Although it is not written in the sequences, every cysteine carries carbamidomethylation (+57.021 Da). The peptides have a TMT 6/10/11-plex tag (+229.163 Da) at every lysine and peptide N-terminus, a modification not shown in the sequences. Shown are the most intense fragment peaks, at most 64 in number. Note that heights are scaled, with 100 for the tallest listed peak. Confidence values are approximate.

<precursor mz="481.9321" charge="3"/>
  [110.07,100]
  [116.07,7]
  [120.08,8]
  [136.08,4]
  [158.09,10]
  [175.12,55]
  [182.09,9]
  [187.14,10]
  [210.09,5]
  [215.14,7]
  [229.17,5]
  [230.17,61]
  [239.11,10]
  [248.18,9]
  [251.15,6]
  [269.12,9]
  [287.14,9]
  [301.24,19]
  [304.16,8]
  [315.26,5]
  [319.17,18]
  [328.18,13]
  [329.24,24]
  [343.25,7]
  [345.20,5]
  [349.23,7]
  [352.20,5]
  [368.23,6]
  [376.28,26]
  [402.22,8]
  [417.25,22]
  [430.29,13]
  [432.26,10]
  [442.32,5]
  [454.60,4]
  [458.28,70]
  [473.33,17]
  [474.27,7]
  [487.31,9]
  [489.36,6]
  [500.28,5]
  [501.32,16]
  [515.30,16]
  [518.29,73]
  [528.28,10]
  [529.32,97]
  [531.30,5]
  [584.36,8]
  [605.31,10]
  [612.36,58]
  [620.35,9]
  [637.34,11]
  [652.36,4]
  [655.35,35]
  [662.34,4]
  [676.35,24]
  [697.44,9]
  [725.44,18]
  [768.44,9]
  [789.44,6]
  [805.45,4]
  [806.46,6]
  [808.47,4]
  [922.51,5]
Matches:
#1 VEAM(ox)LHTLER (0.99)
Modifications: oxidation on M4 | Molecular formula: C59[13C]4H107N16[15N]O19S | Theoretical neutral mass: 1442.7754 Da | Precursor error: -0.7 ppm | Stretches of unproven order: none
Annotation: 175.12 is y1; 304.16 is y2; 417.25 is y3; 518.29 is y4; 655.35 is y5; 328.18 is y5^2; 768.44 is y6; 329.24 is b1; 458.28 is b2; 529.32 is b3; 676.35 is b4; 789.44 is b5; 158.09 is y1-17; 287.14 is y2-17; 500.28 is y4-18; 637.34 is y5-18; 319.17 is y5-18^2; 922.51 is y8-64; 612.36 is b4-64; 725.44 is b5-64; 301.24 is a1; 430.29 is a2; 501.32 is a3; 187.14 is TL-28 internal; 215.14 is TL internal; 239.11 is HT internal; 251.15 is LH internal; 352.20 is LHT internal; 110.07 is immonium H; 230.17 is cleaved tag

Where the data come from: Sample origin: Mus musculus. Experimental condition: strain: C57BL/6J background; material: hippocampus; time: postnatal day 20; extract: total proteome (phospho-enrichment flow-through), high-pH reversed-phase fraction; tmt mix: 5 control and 5 Ndr1/2 double knockout hippocampi; fraction: high-pH fraction 4. Proteolytic enzyme: trypsin. Mass spectrometer: Orbitrap Eclipse. Fragmentation method: HCD.